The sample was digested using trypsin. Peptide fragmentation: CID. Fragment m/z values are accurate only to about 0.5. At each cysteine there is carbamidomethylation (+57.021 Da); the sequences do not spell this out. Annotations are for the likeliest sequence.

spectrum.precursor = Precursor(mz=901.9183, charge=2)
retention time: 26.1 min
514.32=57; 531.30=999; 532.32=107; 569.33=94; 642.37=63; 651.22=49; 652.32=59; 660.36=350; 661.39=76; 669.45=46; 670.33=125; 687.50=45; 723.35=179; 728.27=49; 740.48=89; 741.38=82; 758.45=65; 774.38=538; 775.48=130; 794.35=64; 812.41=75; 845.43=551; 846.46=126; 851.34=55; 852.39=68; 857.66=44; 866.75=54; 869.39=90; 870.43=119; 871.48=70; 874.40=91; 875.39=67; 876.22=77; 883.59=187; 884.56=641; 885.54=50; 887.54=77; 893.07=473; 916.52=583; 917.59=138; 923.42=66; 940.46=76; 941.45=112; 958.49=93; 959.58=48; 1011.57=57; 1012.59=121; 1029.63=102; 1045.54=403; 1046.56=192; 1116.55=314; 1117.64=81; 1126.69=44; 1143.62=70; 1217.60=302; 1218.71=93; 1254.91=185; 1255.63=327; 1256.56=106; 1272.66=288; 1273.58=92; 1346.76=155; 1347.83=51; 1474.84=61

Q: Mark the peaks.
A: y4+ (531.30); y5+ (660.36); y6+ (774.38); y7+ (845.43); y8+ (916.52); y9+ (1045.54); y10+ (1116.55); y11+ (1217.60); y12+ (1346.76); y13+ (1474.84); y14++ (794.35); b6+ (687.50); b7+ (758.45); b8+ (887.54); b9+ (958.49); b10+ (1029.63); b11+ (1143.62); b12+ (1272.66); y5-H2O+ (642.37); b5-NH3+ (569.33); b6-H2O+ (669.45); b6-NH3+ (670.33); b7-H2O+ (740.48); b8-H2O+ (869.39); b8-NH3+ (870.43); b9-H2O+ (940.46); b9-NH3+ (941.45); b10-H2O+ (1011.57); b10-NH3+ (1012.59); b11-NH3+ (1126.69); b12-NH3+ (1255.63); precursor-H2O++ (893.07); y4+ iso1 (532.32); y5+ iso1 (661.39); y6+ iso1 (775.48); y7+ iso1 (846.46); b8-NH3+ iso1 (871.48); y8+ iso1 (917.59); b9+ iso1 (959.58); y9+ iso1 (1046.56); y10+ iso1 (1117.64); y11+ iso1 (1218.71); b12-NH3+ iso1 (1256.56); b12+ iso1 (1273.58); y12+ iso1 (1347.83)

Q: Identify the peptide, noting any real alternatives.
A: QSLQETAEAANEPMQR (prob. 99%)

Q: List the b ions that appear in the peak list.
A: b6, b7, b8, b9, b10, b11 and b12.

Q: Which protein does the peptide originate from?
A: Uncharacterized protein YkuJ (ykuJ, O34588), residues 12 to 27.

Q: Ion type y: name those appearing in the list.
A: y4, y5, y6, y7, y8, y9, y10, y11, y12, y13 and y14.